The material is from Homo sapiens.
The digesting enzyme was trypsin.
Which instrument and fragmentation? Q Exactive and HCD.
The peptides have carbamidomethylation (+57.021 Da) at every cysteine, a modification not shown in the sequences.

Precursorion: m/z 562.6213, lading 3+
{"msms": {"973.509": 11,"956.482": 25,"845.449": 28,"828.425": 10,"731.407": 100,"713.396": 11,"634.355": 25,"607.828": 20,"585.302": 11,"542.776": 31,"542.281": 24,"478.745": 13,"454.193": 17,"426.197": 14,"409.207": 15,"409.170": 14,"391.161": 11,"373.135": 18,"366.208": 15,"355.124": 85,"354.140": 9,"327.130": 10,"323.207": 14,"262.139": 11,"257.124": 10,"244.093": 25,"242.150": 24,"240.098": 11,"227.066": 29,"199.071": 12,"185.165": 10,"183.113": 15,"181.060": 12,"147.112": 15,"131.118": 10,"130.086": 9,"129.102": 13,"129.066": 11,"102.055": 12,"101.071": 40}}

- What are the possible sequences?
  EDQVLQQNPPKFDK, 0.99

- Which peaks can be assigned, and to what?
  147.112 = y1, 262.139 = y2, 409.207 = y3, 634.355 = y5, 731.407 = y6, 366.208 = y6++, 845.449 = y7, 973.509 = y8, 607.828 = y10++, 373.135 = b3, 129.102 = y1-H2O, 130.086 = y1-NH3, 713.396 = y6-H2O, 828.425 = y7-NH3, 956.482 = y8-NH3, 478.745 = y8-NH3++, 542.281 = y9-H2O++, 542.776 = y9-NH3++, 227.066 = b2-H2O, 355.124 = b3-H2O, 454.193 = b4-H2O, 102.055 = a1, 242.150 = int(LQ), 244.093 = int(DQ), 257.124 = int(QQ), 323.207 = int(PPK), 585.302 = int(PPKFD), 101.071 = imm Q

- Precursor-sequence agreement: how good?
  Compared with the calculated m/z (562.6213), the error amounts to 0.0 ppm.

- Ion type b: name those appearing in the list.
  b3.